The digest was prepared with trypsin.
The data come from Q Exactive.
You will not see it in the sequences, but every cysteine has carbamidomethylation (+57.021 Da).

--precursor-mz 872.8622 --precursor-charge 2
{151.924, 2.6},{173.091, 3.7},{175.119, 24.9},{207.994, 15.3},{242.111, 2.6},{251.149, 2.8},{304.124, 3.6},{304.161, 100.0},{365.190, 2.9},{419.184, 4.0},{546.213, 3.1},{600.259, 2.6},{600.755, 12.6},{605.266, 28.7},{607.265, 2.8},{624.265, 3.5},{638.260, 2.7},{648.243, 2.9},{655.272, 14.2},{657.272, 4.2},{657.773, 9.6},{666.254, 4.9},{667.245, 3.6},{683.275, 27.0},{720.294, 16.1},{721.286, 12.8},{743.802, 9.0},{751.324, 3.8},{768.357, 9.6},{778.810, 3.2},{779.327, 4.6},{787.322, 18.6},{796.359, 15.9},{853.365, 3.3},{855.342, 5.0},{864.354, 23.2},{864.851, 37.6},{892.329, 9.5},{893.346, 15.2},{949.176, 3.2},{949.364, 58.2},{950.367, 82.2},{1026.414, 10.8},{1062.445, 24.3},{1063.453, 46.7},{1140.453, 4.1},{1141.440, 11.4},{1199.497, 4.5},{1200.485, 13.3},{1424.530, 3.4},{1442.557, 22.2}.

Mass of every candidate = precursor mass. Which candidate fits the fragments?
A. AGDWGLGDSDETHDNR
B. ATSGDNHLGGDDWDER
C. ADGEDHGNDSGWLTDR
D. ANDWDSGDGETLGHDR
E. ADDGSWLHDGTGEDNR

The answer is B.

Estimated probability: 0.99
Matched peaks:
m/z 175.119: y_1
m/z 304.161: y_2
m/z 419.184: y_3
m/z 605.266: y_4
m/z 720.294: y_5
m/z 892.329: y_7
m/z 949.364: y_8
m/z 1062.445: y_9
m/z 1199.497: y_10
m/z 600.259: y_10^2
m/z 657.272: y_11^2
m/z 173.091: b_2
m/z 546.213: b_6
m/z 683.275: b_7
m/z 796.359: b_8
m/z 853.365: b_9
m/z 1140.453: b_12
m/z 721.286: b_14^2
m/z 242.111: b_3-18
m/z 666.254: b_7-17
m/z 779.327: b_8-17
m/z 1424.530: b_14-17
m/z 768.357: a_8
m/z 864.354: precursor-17^2
m/z 251.149: internal-HL
m/z 365.190: internal-NHL
m/z 864.851: precursor-17^2 13C